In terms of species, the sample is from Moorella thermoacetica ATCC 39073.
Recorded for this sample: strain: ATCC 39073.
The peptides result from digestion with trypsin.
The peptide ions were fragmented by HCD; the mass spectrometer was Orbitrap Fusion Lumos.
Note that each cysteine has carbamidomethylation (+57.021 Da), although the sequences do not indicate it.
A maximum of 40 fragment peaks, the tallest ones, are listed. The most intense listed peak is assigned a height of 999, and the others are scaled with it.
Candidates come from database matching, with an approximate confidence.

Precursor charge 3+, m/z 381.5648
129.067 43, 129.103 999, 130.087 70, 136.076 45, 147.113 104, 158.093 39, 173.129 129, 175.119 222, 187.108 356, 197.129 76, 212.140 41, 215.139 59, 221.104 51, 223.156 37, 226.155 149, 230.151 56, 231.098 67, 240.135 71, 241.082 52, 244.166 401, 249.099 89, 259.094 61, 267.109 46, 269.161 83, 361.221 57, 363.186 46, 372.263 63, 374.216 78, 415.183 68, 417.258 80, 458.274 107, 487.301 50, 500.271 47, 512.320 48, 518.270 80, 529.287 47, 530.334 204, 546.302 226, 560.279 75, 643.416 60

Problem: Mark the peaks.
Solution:
  129.10 y1-H2O
  130.09 y1-NH3
  147.11 y1
  226.16 y2-H2O
  244.17 y2
  372.26 y3
  500.27 b4
  512.32 y5-H2O
  530.33 y5
  643.42 y6

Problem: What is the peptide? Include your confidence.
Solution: LKEELGTKPK (very strong)

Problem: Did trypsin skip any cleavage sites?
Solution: 1, located after K2.

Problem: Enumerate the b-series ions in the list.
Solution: b4.